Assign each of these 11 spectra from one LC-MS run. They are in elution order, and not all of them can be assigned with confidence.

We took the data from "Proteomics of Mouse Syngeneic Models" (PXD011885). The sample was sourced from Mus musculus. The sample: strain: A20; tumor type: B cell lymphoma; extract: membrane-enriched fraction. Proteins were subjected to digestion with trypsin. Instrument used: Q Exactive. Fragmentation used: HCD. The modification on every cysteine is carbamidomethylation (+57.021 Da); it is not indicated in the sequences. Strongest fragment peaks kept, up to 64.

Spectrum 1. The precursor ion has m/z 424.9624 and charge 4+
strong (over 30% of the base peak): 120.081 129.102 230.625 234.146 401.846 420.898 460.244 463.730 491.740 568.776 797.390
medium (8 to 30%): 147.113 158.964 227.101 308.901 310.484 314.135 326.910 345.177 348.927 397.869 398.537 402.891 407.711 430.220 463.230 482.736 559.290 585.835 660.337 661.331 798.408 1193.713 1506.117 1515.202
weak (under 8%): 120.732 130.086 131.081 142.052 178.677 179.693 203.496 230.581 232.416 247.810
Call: RVSSETHQGPGTPESK 99%
Ions assigned: 120.081 (b2-17(2+)) | 129.102 (y1-18) | 130.086 (y1-17) | 147.113 (y1) | 230.625 (y4(2+)) | 234.146 (y2) | 314.135 (int. PES) | 345.177 (y3-18) | 460.244 (y4) | 463.230 (b8(2+)) | 482.736 (b9-18(2+)) | 491.740 (b9(2+)) | 559.290 (b5) | 568.776 (b11(2+)) | 660.337 (b6) | 797.390 (b7)

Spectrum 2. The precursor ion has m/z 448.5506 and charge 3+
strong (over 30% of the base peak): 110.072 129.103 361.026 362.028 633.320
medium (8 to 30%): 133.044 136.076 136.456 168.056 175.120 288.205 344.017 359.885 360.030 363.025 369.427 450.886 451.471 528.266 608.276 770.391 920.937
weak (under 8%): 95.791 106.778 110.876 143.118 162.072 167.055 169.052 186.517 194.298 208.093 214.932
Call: KCPSTHSEELR 90%
Ions assigned: 110.072 (Imm-H) | 133.044 (Imm-C(cam)) | 175.120 (y1) | 288.205 (y2) | 528.266 (y9(2+)) | 608.276 (y10(2+)) | 633.320 (y5) | 770.391 (y6)

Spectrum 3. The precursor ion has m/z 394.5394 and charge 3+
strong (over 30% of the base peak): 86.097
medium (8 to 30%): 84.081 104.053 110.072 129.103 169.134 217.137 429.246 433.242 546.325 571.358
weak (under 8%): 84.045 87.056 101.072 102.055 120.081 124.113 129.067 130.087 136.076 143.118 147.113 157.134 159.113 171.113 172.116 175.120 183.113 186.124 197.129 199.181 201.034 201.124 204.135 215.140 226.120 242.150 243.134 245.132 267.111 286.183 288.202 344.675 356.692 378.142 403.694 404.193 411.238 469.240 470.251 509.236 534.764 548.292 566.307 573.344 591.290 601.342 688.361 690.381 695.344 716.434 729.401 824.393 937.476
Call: IMLEEHPQGK 99%
Ions assigned: 84.045 (Imm-E-18) | 84.081 (Imm-K-17) | 86.097 (Imm-L/I) | 101.072 (Imm-Q) | 102.055 (Imm-E) | 104.053 (Imm-M) | 110.072 (Imm-H) | 129.103 (y1-18) | 130.087 (y1-17) | 147.113 (y1) | 186.124 (y2-18) | 204.135 (y2) | 215.140 (int. LE-28) | 217.137 (a2) | 226.120 (int. PQ) | 243.134 (int. LE) | 245.132 (b2) | 267.111 (int. EH) | 403.694 (y7-18(2+)) | 404.193 (y7-18(2+) 13C) | 411.238 (y4-18) | 429.246 (y4) | 469.240 (y8(2+)) | 509.236 (int. LEEH) | 534.764 (y9(2+)) | 566.307 (y5) | 695.344 (y6) | 824.393 (y7) | 937.476 (y8)

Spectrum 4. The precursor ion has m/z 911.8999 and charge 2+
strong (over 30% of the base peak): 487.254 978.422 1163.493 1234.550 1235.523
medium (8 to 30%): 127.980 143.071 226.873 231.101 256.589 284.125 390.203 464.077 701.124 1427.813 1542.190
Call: YAGPEAAGQGDTDAEAGSR 60%
Ions assigned: 284.125 (int. GPE) | 390.203 (y4) | 978.422 (y10) | 1163.493 (y12) | 1234.550 (y13)

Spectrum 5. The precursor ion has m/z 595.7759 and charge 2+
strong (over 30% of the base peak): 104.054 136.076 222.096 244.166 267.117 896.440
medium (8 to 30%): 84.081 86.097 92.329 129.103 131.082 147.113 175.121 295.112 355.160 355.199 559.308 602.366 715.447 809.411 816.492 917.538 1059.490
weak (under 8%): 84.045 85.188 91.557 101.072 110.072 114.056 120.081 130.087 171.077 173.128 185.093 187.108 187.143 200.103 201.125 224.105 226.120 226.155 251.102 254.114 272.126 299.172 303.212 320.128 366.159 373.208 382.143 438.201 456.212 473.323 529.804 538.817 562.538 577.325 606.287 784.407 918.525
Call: MYSSYSVEPK 99%
Ions assigned: 84.045 (Imm-E-18) | 84.081 (Imm-K-17) | 104.054 (Imm-M) | 129.103 (y1-18) | 130.087 (y1-17) | 136.076 (Imm-Y) | 147.113 (y1) | 187.108 (int. SV) | 226.155 (y2-18) | 244.166 (y2) | 251.102 (int. YS) | 267.117 (a2) | 295.112 (b2) | 355.199 (y3-18) | 373.208 (y3) | 382.143 (b3) | 559.308 (y5) | 809.411 (y7) | 896.440 (y8) | 1059.490 (y9)

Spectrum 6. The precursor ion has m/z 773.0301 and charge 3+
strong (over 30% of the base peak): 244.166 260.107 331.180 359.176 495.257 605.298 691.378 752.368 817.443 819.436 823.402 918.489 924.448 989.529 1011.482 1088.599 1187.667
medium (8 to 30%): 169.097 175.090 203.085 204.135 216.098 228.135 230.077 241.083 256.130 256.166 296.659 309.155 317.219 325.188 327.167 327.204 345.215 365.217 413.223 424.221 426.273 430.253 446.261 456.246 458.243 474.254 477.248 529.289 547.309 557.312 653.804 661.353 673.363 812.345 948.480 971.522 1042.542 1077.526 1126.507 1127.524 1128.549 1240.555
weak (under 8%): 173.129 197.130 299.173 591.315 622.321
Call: APGTPAPVQEENDSTAFMETPK 98%
Ions assigned: 169.097 (b2) | 197.130 (int. PV) | 228.135 (int. VQ) | 230.077 (int. ND) | 244.166 (y2) | 256.130 (int. PGT) | 299.173 (a4) | 309.155 (b4-18) | 325.188 (int. PVQ) | 327.167 (b4) | 327.204 (y3-18) | 345.215 (y3) | 365.217 (int. PAPV) | 424.221 (b5) | 456.246 (y4-18) | 474.254 (y4) | 477.248 (b6-18) | 495.257 (b6) | 605.298 (y5) | 622.321 (int. PAPVQE) | 673.363 (b8-18) | 691.378 (b8) | 752.368 (y6) | 819.436 (b9) | 823.402 (y7) | 924.448 (y8) | 948.480 (b10) | 1011.482 (y9) | 1077.526 (b11) | 1126.507 (y10) | 1240.555 (y11)
Looks chimeric with: AMGVVVATGVNTEIGK, charge 2, m/z 773.42; its peaks: 203.085 (b2) | 204.135 (y2) | 260.107 (b3) | 317.219 (y3) | 359.176 (b4) | 446.261 (y4) | 458.243 (b5) | 547.309 (y5) | 557.312 (b6) | 661.353 (y6) | 817.443 (y8) | 918.489 (y9) | 989.529 (y10) | 1088.599 (y11) | 1187.667 (y12)

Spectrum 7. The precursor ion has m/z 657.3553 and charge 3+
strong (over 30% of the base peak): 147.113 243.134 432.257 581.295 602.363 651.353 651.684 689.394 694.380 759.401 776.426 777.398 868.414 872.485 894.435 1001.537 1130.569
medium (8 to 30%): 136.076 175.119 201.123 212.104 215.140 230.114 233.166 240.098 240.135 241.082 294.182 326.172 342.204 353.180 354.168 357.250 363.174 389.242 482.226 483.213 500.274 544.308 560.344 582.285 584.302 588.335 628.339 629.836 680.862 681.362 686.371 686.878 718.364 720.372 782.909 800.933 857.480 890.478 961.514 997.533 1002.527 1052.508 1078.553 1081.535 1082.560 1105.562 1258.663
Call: QEIEVLKEEIGNAQLEK 99%
Ions assigned: 147.113 (y1) | 215.140 (int. EI-28) | 230.114 (a2) | 240.098 (b2-18) | 241.082 (b2-17) | 243.134 (int. EI) | 342.204 (int. IEV) | 353.180 (b3-18) | 354.168 (b3-17) | 389.242 (y3) | 482.226 (b4-18) | 483.213 (b4-17) | 500.274 (y4-17) | 581.295 (b5-18) | 588.335 (y5) | 629.836 (y11(2+)) | 651.353 (precursor-18(3+)) | 651.684 (precursor-17(3+)) | 686.371 (y12(2+)) | 686.878 (y12(2+) 13C) | 694.380 (b6-18) | 759.401 (y7) | 872.485 (y8) | 1001.537 (y9) | 1081.535 (b9-17) | 1130.569 (y10) | 1258.663 (y11)

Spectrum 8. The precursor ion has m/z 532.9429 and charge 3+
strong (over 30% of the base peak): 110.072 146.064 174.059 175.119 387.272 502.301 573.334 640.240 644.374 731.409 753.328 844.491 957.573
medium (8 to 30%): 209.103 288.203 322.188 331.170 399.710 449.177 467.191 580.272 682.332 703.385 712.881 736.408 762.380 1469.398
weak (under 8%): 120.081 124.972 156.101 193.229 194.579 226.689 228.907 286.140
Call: (+42.01)-MEEAHLLSAADVLR 99%
Ions assigned: 110.072 (Imm-H) | 146.064 (a1) | 174.059 (b1) | 175.119 (y1) | 209.103 (int. AH) | 286.140 (int. ADV) | 288.203 (y2) | 322.188 (int. AHL) | 387.272 (y3) | 467.191 (int. EEAH) | 502.301 (y4) | 573.334 (y5) | 640.240 (b5) | 644.374 (y6) | 731.409 (y7) | 753.328 (b6) | 844.491 (y8) | 957.573 (y9)

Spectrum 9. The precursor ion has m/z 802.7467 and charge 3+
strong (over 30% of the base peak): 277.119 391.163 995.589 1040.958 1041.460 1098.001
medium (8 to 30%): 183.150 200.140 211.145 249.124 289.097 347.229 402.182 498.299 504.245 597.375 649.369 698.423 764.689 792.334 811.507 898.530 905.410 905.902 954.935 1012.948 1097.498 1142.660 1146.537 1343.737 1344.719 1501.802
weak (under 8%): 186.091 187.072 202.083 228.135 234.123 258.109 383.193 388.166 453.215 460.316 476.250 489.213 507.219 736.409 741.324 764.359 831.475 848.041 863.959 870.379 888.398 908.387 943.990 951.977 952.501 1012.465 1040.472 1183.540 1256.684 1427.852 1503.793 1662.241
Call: FENLCQISASNFPSLTHLSIK 99%
Ions assigned: 200.140 (int. NL-28) | 202.083 (int. SN) | 228.135 (int. NL) | 249.124 (a2) | 277.119 (b2) | 289.097 (int. CQ) | 347.229 (y3) | 388.166 (int. NLC) | 391.163 (b3) | 402.182 (int. LCQ) | 460.316 (y4) | 476.250 (a4) | 489.213 (int. CQIS) | 498.299 (y9(2+)) | 504.245 (b4) | 597.375 (y5) | 649.369 (int. PSLTHL) | 698.423 (y6) | 792.334 (b6) | 811.507 (y7) | 888.398 (b7-17) | 898.530 (y8) | 905.410 (b7) | 951.977 (y17(2+)) | 995.589 (y9) | 1142.660 (y10) | 1256.684 (y11) | 1343.737 (y12) | 1501.802 (y14)

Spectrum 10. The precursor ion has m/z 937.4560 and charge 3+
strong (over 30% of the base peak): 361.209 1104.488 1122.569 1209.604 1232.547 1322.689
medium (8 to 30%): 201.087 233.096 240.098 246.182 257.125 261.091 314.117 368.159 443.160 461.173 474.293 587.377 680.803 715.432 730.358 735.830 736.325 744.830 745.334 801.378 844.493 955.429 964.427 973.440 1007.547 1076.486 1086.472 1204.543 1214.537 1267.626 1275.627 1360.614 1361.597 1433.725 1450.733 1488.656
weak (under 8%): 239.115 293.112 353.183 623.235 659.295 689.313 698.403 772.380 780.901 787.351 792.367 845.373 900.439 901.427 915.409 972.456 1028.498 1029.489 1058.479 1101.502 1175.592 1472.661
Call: EMAEIRDQMQQQLSDYEQLLDVK 99%
Ions assigned: 201.087 (int. AE) | 233.096 (a2) | 246.182 (y2) | 257.125 (int. QQ) | 261.091 (b2) | 293.112 (int. YE) | 314.117 (b3-18) | 361.209 (y3) | 443.160 (b4-18) | 461.173 (b4) | 474.293 (y4) | 587.377 (y5) | 680.803 (b11(2+)) | 698.403 (y6-17) | 715.432 (y6) | 730.358 (b6) | 735.830 (b12-18(2+)) | 736.325 (b12-17(2+)) | 744.830 (b12(2+)) | 745.334 (b12(2+) 13C) | 780.901 (y13-18(2+)) | 792.367 (b13-18(2+)) | 801.378 (b13(2+)) | 844.493 (y7) | 845.373 (b7) | 955.429 (b8-18) | 973.440 (b8) | 1007.547 (y8) | 1076.486 (a9) | 1086.472 (b9-18) | 1104.488 (b9) | 1122.569 (y9) | 1175.592 (y19(2+)) | 1204.543 (a10) | 1209.604 (y10) | 1214.537 (b10-18) | 1232.547 (b10) | 1275.627 (y21(2+)) | 1322.689 (y11) | 1360.614 (b11) | 1433.725 (y12-17) | 1450.733 (y12) | 1488.656 (b12)

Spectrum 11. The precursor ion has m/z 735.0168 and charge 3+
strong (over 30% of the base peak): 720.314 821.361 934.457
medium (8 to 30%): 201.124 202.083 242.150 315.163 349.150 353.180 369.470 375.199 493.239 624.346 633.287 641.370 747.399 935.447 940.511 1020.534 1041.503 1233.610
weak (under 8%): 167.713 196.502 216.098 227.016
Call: NSFVMEYVGEIITSEEAER 90%
Ions assigned: 202.083 (b2) | 349.150 (b3) | 375.199 (y3) | 633.287 (y5) | 720.314 (y6) | 821.361 (y7) | 934.457 (y8) | 1233.610 (y11)